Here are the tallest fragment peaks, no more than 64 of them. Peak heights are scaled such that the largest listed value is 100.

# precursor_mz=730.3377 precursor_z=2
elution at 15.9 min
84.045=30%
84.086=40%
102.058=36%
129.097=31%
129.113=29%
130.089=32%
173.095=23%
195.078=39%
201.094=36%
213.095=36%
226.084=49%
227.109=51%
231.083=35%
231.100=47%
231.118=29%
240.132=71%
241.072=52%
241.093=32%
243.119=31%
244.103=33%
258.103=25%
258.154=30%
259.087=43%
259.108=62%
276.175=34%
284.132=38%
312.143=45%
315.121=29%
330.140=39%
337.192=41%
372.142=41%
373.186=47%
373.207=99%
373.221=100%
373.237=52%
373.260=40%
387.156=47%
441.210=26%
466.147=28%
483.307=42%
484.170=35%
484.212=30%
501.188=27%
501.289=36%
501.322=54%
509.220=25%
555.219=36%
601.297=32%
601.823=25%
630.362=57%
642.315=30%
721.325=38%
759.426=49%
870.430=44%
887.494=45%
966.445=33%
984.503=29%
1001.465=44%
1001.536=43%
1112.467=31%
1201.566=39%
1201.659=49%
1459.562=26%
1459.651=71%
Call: EEAENQEEKPEK
Conf.: 0.99
Molecular formula: C59H94N16O27; Theoretical neutral mass: 1458.6474 Da; Precursor mass error: +9.2 ppm; Matched intensity: 35%; Observed mass: 1458.661 Da; Order not fixed by the main ion series: N5-E7, P10-K12
Identified fragments:
| m/z | ion |
|---|---|
| 373.207 | y3 |
| 501.289 | y4 |
| 630.362 | y5 |
| 1001.465 | y8 |
| 1201.566 | y10 |
| 601.297 | y10^2 |
| 259.087 | b2 |
| 330.140 | b3 |
| 130.089 | y1-NH3 |
| 258.154 | y2-H2O |
| 483.307 | y4-H2O |
| 870.430 | y7-NH3 |
| 241.072 | b2-H2O |
| 555.219 | b5-H2O |
| 102.058 | a1 |
| 231.100 | a2 |
| 721.325 | parent-H2O^2 |
| 1459.651 | parent |
| 387.156 | int(QEE) |
| 501.188 | int(ENQE) |
| 84.045 | immonium E-H2O |

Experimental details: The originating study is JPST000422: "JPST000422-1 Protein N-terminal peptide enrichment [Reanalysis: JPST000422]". The sample: run type: fraction series; organism: Homo sapiens; strain: HEK293T; material: cells; extract: TrypN digest, SCX salt gradient fractionation; fraction: SCX fraction 30. Protease used: trypsin. MS instrument: Orbitrap Fusion Lumos.